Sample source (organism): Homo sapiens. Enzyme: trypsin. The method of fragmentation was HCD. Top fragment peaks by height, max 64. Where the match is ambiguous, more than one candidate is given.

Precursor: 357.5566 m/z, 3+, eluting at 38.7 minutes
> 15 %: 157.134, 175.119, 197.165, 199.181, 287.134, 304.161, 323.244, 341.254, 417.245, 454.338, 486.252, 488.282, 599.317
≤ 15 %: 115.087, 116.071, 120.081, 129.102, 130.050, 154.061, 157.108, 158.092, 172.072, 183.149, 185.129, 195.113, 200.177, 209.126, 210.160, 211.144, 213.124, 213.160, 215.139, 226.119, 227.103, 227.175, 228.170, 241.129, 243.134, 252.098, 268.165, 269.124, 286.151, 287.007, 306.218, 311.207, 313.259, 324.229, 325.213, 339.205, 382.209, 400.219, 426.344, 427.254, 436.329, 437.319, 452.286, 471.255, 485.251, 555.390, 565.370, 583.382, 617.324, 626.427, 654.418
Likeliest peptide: KVLLEAIER
Probability: 99%
Elemental formula: C48H87N13O14
Error: -1.5 ppm
Intensity explained: 78%
Backbone bonds with an ion: 7 of 8
From protein: Pre-mRNA-processing factor 39 (PRPF39, Q86UA1)
Protein positions: 514-522
Organism: Homo sapiens
Measured neutral mass: 1069.648 Da
Residues whose order the peaks leave open: K1-V2
Matched peaks:
157.108  y1-H2O
157.134  internal-AI-CO
158.092  y1-NH3
175.119  y1
185.129  internal-AI
199.181  internal-LL-CO
200.177  a2
209.126  y3^2+
210.160  b2-H2O
211.144  b2-NH3
213.160  internal-VL
215.139  internal-LE-CO
227.175  internal-LL
228.170  b2
243.134  internal-LE
286.151  y2-H2O
287.134  y2-NH3
304.161  y2
313.259  a3
323.244  b3-H2O
324.229  b3-NH3
341.254  b3
400.219  y3-NH3
417.245  y3
426.344  a4
427.254  internal-LLEA
436.329  b4-H2O
454.338  b4
471.255  y4-NH3
488.282  y4
555.390  a5
565.370  b5-H2O
583.382  b5
599.317  y5-H2O
617.324  y5
626.427  a6
654.418  b6